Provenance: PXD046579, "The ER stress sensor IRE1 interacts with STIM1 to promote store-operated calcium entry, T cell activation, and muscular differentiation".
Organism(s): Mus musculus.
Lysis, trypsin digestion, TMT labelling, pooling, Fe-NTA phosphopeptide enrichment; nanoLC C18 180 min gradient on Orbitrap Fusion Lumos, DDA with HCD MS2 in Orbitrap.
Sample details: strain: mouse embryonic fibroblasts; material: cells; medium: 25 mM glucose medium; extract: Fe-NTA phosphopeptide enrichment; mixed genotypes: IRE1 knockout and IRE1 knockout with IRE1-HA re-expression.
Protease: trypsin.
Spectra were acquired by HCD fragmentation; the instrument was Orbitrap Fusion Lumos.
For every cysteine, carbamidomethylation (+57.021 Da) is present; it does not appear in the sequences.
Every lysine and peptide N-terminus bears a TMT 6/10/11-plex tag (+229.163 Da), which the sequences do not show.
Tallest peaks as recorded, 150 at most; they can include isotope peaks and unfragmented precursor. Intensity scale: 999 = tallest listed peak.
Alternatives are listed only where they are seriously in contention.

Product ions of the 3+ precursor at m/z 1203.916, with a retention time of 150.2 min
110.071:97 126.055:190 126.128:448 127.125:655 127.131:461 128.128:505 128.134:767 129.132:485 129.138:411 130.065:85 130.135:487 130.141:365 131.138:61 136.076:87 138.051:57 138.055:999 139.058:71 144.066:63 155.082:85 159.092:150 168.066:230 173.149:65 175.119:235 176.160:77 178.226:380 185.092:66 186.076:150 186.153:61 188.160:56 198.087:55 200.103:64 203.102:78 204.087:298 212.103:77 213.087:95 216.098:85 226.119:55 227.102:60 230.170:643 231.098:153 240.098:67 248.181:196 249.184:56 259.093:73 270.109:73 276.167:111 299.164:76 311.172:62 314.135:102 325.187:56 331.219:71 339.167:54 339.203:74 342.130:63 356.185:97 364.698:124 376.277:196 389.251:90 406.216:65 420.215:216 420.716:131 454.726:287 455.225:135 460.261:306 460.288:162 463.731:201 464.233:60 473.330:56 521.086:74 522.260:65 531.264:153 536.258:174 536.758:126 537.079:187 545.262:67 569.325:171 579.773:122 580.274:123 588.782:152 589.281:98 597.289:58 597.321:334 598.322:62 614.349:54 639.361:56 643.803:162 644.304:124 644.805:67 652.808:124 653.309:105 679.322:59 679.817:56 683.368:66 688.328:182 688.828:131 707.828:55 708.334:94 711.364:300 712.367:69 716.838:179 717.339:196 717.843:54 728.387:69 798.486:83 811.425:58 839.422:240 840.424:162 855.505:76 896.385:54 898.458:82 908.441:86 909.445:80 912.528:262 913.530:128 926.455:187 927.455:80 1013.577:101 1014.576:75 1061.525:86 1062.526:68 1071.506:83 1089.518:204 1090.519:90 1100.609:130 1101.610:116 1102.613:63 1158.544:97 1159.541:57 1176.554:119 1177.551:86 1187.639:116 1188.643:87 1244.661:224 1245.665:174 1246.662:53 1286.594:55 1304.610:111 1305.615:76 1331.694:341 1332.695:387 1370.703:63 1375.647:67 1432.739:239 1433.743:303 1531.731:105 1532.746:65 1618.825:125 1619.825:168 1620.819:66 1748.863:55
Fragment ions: y1+ = 175.12 | y2+ = 276.17 | y3+ = 389.25 | y4+ = 460.29 | y7+ = 798.49 | y8+ = 855.51 | y9+ = 912.53 | y10+ = 1013.58 | y11+ = 1100.61 | y12+ = 1187.64 | y13+ = 1244.66 | y14+ = 1331.69 | y15+ = 1432.74 | y16+ = 1618.83 | b1+ = 331.22 | b2+ = 460.26 | b3+ = 597.32 | b3++ = 299.16 | b4+ = 711.36 | b4++ = 356.19 | b5+ = 839.42 | b5++ = 420.22 | b6+ = 926.46 | b6++ = 463.73 | b7+ = 1089.52 | b7++ = 545.26 | b8+ = 1176.55 | b8++ = 588.78 | b9+ = 1304.61 | b9++ = 652.81 | b10+ = 1375.65 | b10++ = 688.33 | b11++ = 716.84 | b12+ = 1531.73 | b6-H2O+ = 908.44 | b6-H2O++ = 454.73 | b7-H2O+ = 1071.51 | b7-H2O++ = 536.26 | b8-H2O+ = 1158.54 | b8-H2O++ = 579.77 | b9-H2O+ = 1286.59 | b9-H2O++ = 643.80 | b10-H2O++ = 679.32 | b11-H2O++ = 707.83 | a3+ = 569.33 | a4+ = 683.37 | a5+ = 811.43 | a6+ = 898.46 | a7+ = 1061.53 | int(GP) = 155.08 | int(QS-H2O) = 198.09 | int(QA) = 200.10 | int(TE-CO) = 203.10 | int(GGP) = 212.10 | int(TE-H2O) = 213.09 | int(QS) = 216.10 | int(TE) = 231.10 | int(GGPL) = 325.19 | int(PLQ) = 339.20 | imm H = 110.07 | imm Y = 136.08 | imm W = 159.09 | whole tag = 230.17 | tag reporter = 126.13 | tag reporter = 127.13 | tag reporter = 127.13 | tag reporter = 128.13 | tag reporter = 128.13 | tag reporter = 129.13 | tag reporter = 129.14 | tag reporter = 130.14 | tag reporter = 130.14 | tag reporter = 131.14 | b5++ iso1 = 420.72 | b6-H2O++ iso1 = 455.23 | b6++ iso1 = 464.23 | b7-H2O++ iso1 = 536.76 | b8-H2O++ iso1 = 580.27 | b8++ iso1 = 589.28 | b3+ iso1 = 598.32 | b9-H2O++ iso1 = 644.30 | b9-H2O++ iso2 = 644.81 | b9++ iso1 = 653.31 | b10-H2O++ iso1 = 679.82 | b10++ iso1 = 688.83 | b11-H2O++ iso1 = 708.33 | b4+ iso1 = 712.37 | b11++ iso1 = 717.34 | b11++ iso2 = 717.84 | b5+ iso1 = 840.42 | b6-H2O+ iso1 = 909.45 | y9+ iso1 = 913.53 | b6+ iso1 = 927.46 | y10+ iso1 = 1014.58 | a7+ iso1 = 1062.53 | b7+ iso1 = 1090.52 | y11+ iso1 = 1101.61 | y11+ iso2 = 1102.61 | b8-H2O+ iso1 = 1159.54 | b8+ iso1 = 1177.55 | y12+ iso1 = 1188.64 | y13+ iso1 = 1245.67 | y13+ iso2 = 1246.66 | b9+ iso1 = 1305.62 | y14+ iso1 = 1332.70 | y15+ iso1 = 1433.74 | b12+ iso1 = 1532.75 | y16+ iso1 = 1619.83 | y16+ iso2 = 1620.82
Hits:
1. TEHNQSYSQAGVTETEWTSGSSTGGPLQALTR - high
Elemental formula: C149[13C]4H238N43[15N]O57
Calculated mass: 3608.7182 Da
Matched intensity: 78%
Bond coverage: 26 of 31
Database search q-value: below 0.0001
Neutral mass: 3608.726 Da
Stretches of unproven order: T13-E16, P26-Q28